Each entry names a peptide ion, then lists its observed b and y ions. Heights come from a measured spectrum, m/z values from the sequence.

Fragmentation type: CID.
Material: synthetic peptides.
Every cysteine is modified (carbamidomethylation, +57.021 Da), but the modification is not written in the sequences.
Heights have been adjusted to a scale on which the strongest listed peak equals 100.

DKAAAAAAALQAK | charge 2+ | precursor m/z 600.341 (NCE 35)
218.150|7 "y2"
244.129|26 "b2"
300.161|1 "b7^2+"
301.187|4 "y6^2+"
315.166|18 "b3"
335.680|1 "b8^2+"
346.208|9 "y3"
371.198|3 "b9^2+"
372.224|3 "y8^2+"
386.203|29 "b4"
407.743|4 "y9^2+"
427.740|7 "b10^2+"
443.261|3 "y10^2+"
457.241|47 "b5"
459.293|20 "y4"
478.780|6 "y11^2+"
491.769|6 "b11^2+"
527.288|20 "b12^2+"
528.278|47 "b6"
530.330|36 "y5"
542.827|76 "y12^2+"
670.352|28 "b8"
672.404|74 "y7"
741.389|25 "b9"
743.441|100 "y8"
814.478|98 "y9"
854.473|18 "b10"
885.515|89 "y10"
956.552|95 "y11"
982.532|11 "b11"
1053.569|12 "b12"

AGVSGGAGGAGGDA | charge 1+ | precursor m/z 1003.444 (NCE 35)
429.209|3 "b6"
447.183|2 "y6"
500.246|8 "b7"
504.205|20 "y7"
557.268|6 "b8"
575.242|9 "y8"
614.289|9 "b9"
632.263|9 "y9"
685.326|3 "b10"
689.285|41 "y10"
742.348|2 "b11"
776.317|40 "y11"
799.369|2 "b12"
875.385|22 "y12"
914.396|100 "b13"
932.407|16 "y13"

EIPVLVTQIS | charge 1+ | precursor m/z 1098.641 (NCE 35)
547.309|1 "y5"
552.339|2 "b5"
651.408|12 "b6"
660.393|4 "y6"
752.455|7 "b7"
856.514|20 "y8"
880.514|42 "b8"
993.598|100 "b9"

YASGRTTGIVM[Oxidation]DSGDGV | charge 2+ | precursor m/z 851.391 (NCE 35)
434.188|7 "y5"
503.769|4 "b10^2+"
535.262|7 "b5"
549.215|11 "y6"
634.801|7 "b12^2+"
636.310|13 "b6"
662.314|4 "y13^2+"
678.317|22 "b13^2+"
690.825|7 "y14^2+"
696.250|41 "y7"
706.827|4 "b14^2+"
734.341|57 "y15^2+"
737.358|26 "b7"
764.341|78 "b15^2+"
769.859|13 "y16^2+"
792.852|35 "b16^2+"
794.379|22 "b8"
795.319|65 "y8"
907.463|100 "b9"
908.403|41 "y9"
965.424|28 "y10"
1006.532|87 "b10"
1066.472|9 "y11"
1153.567|35 "b11"
1167.520|7 "y12"
1268.594|26 "b12"
1323.621|4 "y13"
1355.626|11 "b13"
1380.642|4 "y14"
1412.647|2 "b14"
1467.674|2 "y15"